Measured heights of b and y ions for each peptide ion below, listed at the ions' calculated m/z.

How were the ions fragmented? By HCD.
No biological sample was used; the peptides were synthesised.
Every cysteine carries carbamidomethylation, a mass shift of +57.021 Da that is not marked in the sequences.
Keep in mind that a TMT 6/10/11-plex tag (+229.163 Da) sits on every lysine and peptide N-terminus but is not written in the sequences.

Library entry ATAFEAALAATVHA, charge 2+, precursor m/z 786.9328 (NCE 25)
227.114 (66.99) "y2"
326.182 (14.00) "y3"
427.230 (8.00) "y4"
742.409 (100.00) "b13++"
820.440 (6.00) "b6"
891.477 (10.00) "b7"
1075.599 (12.00) "b9"
1146.636 (22.00) "b10"
1247.683 (15.00) "b11"
1346.752 (8.00) "b12"

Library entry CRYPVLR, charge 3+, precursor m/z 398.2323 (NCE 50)
175.119 (100.00) "y1"
242.666 (2.00) "y4++"
273.655 (29.00) "b2++"
288.203 (20.00) "y2"
355.186 (1.00) "b3++"
387.271 (12.00) "y3"
390.201 (22.00) "b1"
403.713 (2.00) "b4++"
484.324 (20.00) "y4"
546.302 (1.00) "b2"
647.388 (4.00) "y5"

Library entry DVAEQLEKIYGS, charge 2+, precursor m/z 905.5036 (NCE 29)
345.197 (23.00) "b1"
444.266 (21.00) "b2"
515.303 (14.00) "b3"
644.345 (16.00) "b4"
686.398 (68.02) "b8++"
742.940 (100.00) "b9++"
772.404 (14.00) "b5"
796.477 (14.00) "y5"
824.472 (73.00) "b10++"
852.982 (37.99) "b11++"
885.488 (10.00) "b6"
925.519 (12.00) "y6"
1014.531 (13.00) "b7"
1038.603 (8.00) "y7"
1166.662 (11.00) "y8"
1295.704 (6.00) "y9"
1366.742 (9.00) "y10"
1465.810 (7.00) "y11"

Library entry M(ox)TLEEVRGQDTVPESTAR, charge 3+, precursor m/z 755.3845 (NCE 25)
175.119 (11.00) "y1"
377.206 (3.00) "b1"
434.236 (18.01) "y4"
552.800 (7.00) "b7++"
645.340 (3.00) "b9++"
660.331 (13.00) "y6"
702.853 (54.00) "b10++"
708.365 (100.00) "y13++"
720.380 (37.01) "b4"
753.377 (3.00) "b11++"
772.887 (16.00) "y14++"
802.911 (17.00) "b12++"
849.423 (37.99) "b5"
860.447 (38.99) "y8"
893.950 (8.00) "y16++"
915.959 (23.00) "b14++"
944.474 (7.00) "y17++"
948.491 (8.00) "b6"
975.474 (4.00) "y9"
1045.517 (7.00) "b17++"
1160.554 (6.00) "y11"

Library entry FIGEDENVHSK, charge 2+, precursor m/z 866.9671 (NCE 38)
376.276 (49.00) "y1"
377.239 (100.00) "b1"
463.308 (89.99) "y2"
490.323 (35.01) "b2"
547.344 (14.00) "b3"
600.367 (81.01) "y3"
635.817 (3.00) "b9++"
676.387 (17.00) "b4"
699.435 (18.99) "y4"
791.414 (52.98) "b5"
813.478 (16.00) "y5"
920.456 (20.00) "b6"
942.521 (28.00) "y6"
1034.499 (58.98) "b7"
1057.548 (9.00) "y7"
1133.568 (32.01) "b8"
1186.590 (4.00) "y8"
1243.612 (23.00) "y9"
1270.627 (12.00) "b9"
1356.696 (13.00) "y10"
1357.659 (9.00) "b10"

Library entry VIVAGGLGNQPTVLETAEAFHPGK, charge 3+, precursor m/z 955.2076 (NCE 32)
265.679 (2.08) "y3++"
329.239 (10.42) "b1"
334.208 (8.33) "y4++"
376.276 (22.91) "y1"
407.742 (4.17) "y5++"
433.297 (12.50) "y2"
442.323 (12.50) "b2"
443.261 (6.25) "y6++"
507.782 (2.08) "y7++"
530.350 (100.00) "y3"
541.391 (14.59) "b3"
543.301 (2.08) "y8++"
593.825 (4.17) "y9++"
612.428 (12.50) "b4"
658.346 (4.17) "y10++"
667.409 (20.84) "y4"
669.450 (6.25) "b5"
714.888 (6.25) "y11++"
726.471 (14.59) "b6"
814.477 (14.59) "y5"
839.555 (16.66) "b7"
863.472 (12.50) "y14++"
885.514 (14.59) "y6"
896.577 (8.33) "b8"
927.502 (4.17) "y15++"
1010.620 (12.50) "b9"
1014.557 (6.25) "y7"
1085.594 (6.25) "y8"
1126.597 (4.17) "y20++"
1138.678 (29.17) "b10"
1162.116 (4.17) "y21++"
1167.636 (8.33) "b21++"
1186.642 (8.33) "y9"
1315.684 (8.33) "y10"
1336.779 (4.17) "b12"
1428.768 (4.17) "y11"
1435.847 (4.17) "b13"
1725.937 (2.08) "y14"

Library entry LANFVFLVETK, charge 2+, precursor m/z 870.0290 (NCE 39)
343.254 (100.00) "b1"
376.276 (58.98) "y1"
414.291 (56.98) "b2"
477.323 (70.02) "y2"
528.334 (64.99) "b3"
606.366 (47.00) "y3"
675.403 (62.01) "b4"
705.434 (32.01) "y4"
774.471 (48.00) "b5"
818.518 (22.00) "y5"
921.540 (37.01) "b6"
965.587 (31.01) "y6"
1034.624 (26.00) "b7"
1064.655 (12.00) "y7"
1133.692 (12.00) "b8"
1211.724 (5.00) "y8"
1262.735 (5.00) "b9"
1325.767 (4.00) "y9"
1396.804 (3.00) "y10"

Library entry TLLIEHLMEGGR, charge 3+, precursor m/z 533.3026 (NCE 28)
175.119 (3.00) "y1"
289.162 (18.01) "y3"
331.218 (3.00) "b1"
400.198 (45.00) "y7++"
418.204 (21.00) "y4"
444.302 (12.00) "b2"
464.719 (6.00) "y8++"
468.789 (99.02) "b6++"
521.261 (2.00) "y9++"
525.331 (35.01) "b7++"
549.245 (100.00) "y5"
557.386 (47.00) "b3"
590.852 (5.00) "b8++"
655.373 (5.00) "b9++"
662.329 (60.01) "y6"
670.470 (29.00) "b4"
712.394 (1.00) "b11++"
799.388 (12.00) "y7"
799.513 (60.99) "b5"
928.431 (7.00) "y8"
936.572 (3.00) "b6"

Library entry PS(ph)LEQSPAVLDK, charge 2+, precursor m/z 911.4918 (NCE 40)
376.276 (100.00) "y1"
491.303 (20.00) "y2"
494.221 (2.00) "b2"
604.387 (20.00) "y3"
703.455 (9.00) "y4"
736.348 (2.00) "b4"
774.492 (4.00) "y5"
871.545 (33.01) "y6"
958.577 (8.00) "y7"
1086.636 (2.00) "y8"
1215.678 (3.00) "y9"

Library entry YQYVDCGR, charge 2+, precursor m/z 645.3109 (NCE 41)
175.119 (25.00) "y1"
232.140 (7.00) "y2"
392.171 (100.00) "y3"
393.234 (27.00) "b1"
507.198 (7.00) "y4"
521.292 (47.00) "b2"
606.266 (5.00) "y5"
684.355 (32.01) "b3"
769.330 (8.00) "y6"
783.424 (9.00) "b4"
897.388 (7.00) "y7"
898.451 (25.00) "b5"
1058.481 (1.00) "b6"